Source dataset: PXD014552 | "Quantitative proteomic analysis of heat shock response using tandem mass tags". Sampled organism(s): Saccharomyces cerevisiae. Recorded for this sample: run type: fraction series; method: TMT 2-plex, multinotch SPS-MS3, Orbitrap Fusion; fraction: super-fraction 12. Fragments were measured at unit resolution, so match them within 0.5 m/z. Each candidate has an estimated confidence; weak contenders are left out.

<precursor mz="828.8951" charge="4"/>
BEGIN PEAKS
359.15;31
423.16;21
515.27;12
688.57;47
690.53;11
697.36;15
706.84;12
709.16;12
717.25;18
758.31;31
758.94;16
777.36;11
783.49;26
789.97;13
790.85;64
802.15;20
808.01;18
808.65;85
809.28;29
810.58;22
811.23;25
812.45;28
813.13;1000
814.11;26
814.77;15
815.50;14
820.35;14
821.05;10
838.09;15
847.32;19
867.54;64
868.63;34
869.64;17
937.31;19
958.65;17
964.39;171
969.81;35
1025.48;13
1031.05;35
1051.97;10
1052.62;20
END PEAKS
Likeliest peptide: no reliable match